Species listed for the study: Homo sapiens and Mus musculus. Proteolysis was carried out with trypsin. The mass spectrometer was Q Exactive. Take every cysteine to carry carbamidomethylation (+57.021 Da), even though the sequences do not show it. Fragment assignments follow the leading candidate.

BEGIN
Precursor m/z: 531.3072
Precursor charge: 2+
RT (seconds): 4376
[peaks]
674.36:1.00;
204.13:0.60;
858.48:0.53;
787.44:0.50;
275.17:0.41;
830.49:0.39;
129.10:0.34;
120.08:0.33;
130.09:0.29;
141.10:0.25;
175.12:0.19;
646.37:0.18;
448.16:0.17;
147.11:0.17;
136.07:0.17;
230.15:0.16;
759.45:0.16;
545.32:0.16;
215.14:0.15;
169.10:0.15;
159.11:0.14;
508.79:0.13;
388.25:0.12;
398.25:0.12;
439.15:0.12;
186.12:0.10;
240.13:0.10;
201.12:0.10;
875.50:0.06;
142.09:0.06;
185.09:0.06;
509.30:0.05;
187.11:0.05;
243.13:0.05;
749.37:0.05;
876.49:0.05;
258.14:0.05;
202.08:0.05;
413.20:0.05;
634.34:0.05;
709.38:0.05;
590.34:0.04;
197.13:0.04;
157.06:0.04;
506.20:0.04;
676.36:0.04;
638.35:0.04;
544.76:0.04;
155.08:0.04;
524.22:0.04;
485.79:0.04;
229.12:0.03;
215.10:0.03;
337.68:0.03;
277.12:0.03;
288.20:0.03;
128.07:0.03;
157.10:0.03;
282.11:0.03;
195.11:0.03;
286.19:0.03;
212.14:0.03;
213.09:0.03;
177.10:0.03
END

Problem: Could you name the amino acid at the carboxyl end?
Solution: Lysine, written K.

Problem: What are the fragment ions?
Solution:
129.10: y1-H2O
130.09: y1-NH3
147.11: y1
186.12: y2-H2O
187.11: y2-NH3
204.13: y2
215.14: int(EL-CO)
230.15: a2
240.13: b2-H2O
243.13: int(EL)
258.14: b2
275.17: y3
337.68: b5^2
388.25: y4
646.37: a5
674.36: b5
759.45: a6
787.44: b6
830.49: a7
858.48: b7

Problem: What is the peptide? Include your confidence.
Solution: KELRM(+15.99)IAGK
ID confidence: highly likely, 85%
Also possible: KERLM(+15.99)IAGK, less likely, 10%
The peaks leave doubt about the order of one residue pair.

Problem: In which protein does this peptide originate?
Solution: Adhesion G-protein coupled receptor F1 (Adgrf1, Q8VEC3, Mus musculus), residues 308 to 316.

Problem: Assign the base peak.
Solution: For m/z 674.36, the assignment is b5: the first 5 residues (KELRM), charge 1+.